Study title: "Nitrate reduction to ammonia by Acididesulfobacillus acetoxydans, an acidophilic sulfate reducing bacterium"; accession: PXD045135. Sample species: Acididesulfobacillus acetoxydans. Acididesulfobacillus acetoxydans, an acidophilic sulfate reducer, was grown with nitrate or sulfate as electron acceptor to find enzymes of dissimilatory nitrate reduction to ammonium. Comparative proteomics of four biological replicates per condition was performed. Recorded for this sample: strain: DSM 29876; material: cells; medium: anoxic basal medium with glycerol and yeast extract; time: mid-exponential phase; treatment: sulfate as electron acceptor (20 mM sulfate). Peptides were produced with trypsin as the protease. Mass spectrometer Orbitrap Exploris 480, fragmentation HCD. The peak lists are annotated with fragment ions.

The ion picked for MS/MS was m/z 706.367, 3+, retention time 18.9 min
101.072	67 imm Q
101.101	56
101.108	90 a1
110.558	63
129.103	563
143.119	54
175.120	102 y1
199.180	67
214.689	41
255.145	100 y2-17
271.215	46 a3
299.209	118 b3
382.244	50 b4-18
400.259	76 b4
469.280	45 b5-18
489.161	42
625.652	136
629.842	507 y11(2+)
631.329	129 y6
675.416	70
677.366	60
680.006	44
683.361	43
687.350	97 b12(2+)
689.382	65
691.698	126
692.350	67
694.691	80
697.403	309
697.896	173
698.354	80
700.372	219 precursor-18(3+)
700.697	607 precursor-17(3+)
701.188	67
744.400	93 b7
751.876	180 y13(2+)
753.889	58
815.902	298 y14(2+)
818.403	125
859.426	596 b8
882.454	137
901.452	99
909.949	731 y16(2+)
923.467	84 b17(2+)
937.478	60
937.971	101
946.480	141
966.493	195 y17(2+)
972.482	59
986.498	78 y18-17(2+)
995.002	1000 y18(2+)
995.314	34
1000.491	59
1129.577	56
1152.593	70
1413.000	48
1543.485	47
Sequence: KGITSQEDLMNRINTGSPR
Conf.: 99%
Calculated monoisotopic mass: 2116.0695 Da
Cleavages seen: 12 of 18
Protein's organism: Acididesulfobacillus acetoxydans
Residues the ladder does not order: L9-R12, N14-S17